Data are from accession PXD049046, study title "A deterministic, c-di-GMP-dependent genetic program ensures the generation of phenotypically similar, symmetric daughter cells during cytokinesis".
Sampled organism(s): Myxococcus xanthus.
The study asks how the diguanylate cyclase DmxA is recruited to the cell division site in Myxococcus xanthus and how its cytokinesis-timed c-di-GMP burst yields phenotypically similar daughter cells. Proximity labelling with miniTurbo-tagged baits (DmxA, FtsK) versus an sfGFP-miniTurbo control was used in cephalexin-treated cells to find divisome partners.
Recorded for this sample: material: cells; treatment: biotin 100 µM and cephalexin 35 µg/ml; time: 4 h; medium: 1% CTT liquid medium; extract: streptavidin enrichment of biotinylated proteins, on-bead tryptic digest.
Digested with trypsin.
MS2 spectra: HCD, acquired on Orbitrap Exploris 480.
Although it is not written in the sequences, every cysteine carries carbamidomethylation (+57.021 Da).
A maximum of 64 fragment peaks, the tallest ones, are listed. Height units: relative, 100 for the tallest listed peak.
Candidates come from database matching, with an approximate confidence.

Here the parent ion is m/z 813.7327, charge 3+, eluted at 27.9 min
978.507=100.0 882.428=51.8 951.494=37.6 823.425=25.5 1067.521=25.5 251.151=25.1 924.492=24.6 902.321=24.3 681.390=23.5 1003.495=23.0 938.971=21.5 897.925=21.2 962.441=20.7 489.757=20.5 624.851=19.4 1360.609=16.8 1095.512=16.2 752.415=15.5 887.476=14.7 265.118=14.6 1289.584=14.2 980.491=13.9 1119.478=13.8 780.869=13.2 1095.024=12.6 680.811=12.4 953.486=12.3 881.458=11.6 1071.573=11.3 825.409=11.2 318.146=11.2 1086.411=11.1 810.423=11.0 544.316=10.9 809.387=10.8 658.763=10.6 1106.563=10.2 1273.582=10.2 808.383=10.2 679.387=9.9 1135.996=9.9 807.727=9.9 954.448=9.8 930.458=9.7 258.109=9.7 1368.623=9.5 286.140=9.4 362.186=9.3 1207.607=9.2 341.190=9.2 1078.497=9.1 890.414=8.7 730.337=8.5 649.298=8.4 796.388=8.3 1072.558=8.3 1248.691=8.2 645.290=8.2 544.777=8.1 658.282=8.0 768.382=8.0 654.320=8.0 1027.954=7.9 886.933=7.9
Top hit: HLETWGVTEDEAFTAAHANLAR
Match probability: 90%
Chemical formula: C107H159N31O35; Calculated monoisotopic mass: 2438.1615 Da; Matched intensity: 21%; Cleavages seen: 9 of 21; Source protein: DUF1444 domain-containing protein (MXAN_7048, Q1CWR2); Measured neutral mass: 2438.176 Da; Order not shown by the fragments: H1-L2, E3-W5, G6-V7, T8-E11, T14-A15, A18-R22
Labelled peaks:
- b7+, 823.425
- b2+, 251.151
- y9+, 924.492
- y6+, 681.390
- y7+, 752.415
- y20++, 1095.024
- y10+, 1071.573
- y5+, 544.316
- parent-H2O+++, 807.727
- b12+, 1368.623
- b3-H2O+, 362.186
- y6++, 341.190
- b11++, 649.298
- y17++, 886.933